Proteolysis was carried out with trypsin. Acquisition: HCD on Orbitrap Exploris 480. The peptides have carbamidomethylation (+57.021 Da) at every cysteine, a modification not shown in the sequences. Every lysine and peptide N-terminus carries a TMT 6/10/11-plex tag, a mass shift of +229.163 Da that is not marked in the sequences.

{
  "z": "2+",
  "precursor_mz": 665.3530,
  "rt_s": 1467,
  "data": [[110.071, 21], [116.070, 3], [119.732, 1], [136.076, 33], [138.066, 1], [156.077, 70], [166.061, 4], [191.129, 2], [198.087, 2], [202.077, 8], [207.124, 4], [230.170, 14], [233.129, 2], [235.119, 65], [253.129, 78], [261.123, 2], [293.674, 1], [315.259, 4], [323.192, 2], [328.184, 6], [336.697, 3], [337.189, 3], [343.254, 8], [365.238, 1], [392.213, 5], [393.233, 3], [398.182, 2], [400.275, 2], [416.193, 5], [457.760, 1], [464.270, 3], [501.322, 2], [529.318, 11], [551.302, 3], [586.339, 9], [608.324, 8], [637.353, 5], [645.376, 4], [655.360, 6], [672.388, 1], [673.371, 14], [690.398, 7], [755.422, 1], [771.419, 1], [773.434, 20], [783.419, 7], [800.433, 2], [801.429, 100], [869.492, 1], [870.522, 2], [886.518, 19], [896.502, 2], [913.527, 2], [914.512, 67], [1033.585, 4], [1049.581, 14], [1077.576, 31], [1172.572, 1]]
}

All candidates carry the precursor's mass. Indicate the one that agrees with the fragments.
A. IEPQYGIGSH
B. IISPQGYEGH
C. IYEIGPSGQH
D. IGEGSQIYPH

Option: D; peptide: IGEGSQIYPH.

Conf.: near certain, 99%
Assignments: b6 at 801.429 | y2 at 253.129 | y1 at 156.077 | b7 at 914.512 | y2-H2O at 235.119 | Y immonium at 136.076 | b8 at 1077.576 | H immonium at 110.071 | a6 at 773.434 | a7 at 886.518 | b5 at 673.371 | a8 at 1049.581 | tag ion at 230.170 | b3 at 529.318 | b4 at 586.339 | b1 at 343.254 | b6-H2O at 783.419 | b5-H2O at 655.360 | y3 at 416.193 | a1 at 315.259 | a5 at 645.376 | b2 at 400.275 | b7-H2O at 896.502 | a3 at 501.322 | y3-H2O at 398.182 | int. YP at 261.123 | int. YP-CO at 233.129 | y1-H2O at 138.066